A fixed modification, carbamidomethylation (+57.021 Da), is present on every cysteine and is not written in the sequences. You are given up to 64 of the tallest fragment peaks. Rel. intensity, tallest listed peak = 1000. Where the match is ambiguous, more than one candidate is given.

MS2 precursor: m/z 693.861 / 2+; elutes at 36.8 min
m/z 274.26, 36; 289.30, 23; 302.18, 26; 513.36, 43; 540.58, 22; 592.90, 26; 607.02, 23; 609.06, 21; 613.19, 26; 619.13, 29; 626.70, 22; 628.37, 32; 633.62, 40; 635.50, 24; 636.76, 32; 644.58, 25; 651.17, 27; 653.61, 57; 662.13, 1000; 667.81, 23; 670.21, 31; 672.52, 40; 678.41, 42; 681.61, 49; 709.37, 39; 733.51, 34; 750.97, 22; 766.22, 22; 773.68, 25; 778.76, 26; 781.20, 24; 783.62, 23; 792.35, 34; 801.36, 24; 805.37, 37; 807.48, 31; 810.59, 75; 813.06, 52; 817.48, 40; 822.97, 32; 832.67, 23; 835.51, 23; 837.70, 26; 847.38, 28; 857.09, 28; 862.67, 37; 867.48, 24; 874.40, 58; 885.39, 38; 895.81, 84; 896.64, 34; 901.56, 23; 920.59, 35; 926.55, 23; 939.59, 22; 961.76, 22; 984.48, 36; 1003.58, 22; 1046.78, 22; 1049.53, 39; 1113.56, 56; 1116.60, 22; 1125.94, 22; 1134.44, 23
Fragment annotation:
274.26 → y(2) +VR
678.41 → y(5) +M[Oxidation]QE
874.40 → y(7) +PV
1003.58 → y(8) +E
1116.60 → y(9) +L
709.37 → b(6)
984.48 → b(8) +M[Oxidation]Q
1113.56 → b(9) +E
Best candidate: NRLEPVM[Oxidation]QEVR
Confidence: very likely, 90%
PTMs: oxidation on M7; Intensity explained: 10%; Bonds covered: 6 of 10; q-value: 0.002; Source protein: Apolipoprotein A-I (APOA1, A0A6J0TLI1); Neutral mass: 1385.707 Da

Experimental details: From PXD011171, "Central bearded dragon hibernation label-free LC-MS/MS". The sample analysed here came from Pogona vitticeps. The peptides come from proteins digested with trypsin. Acquisition was done on Orbitrap Fusion Lumos. Expect fragment mass errors of up to 0.5 m/z.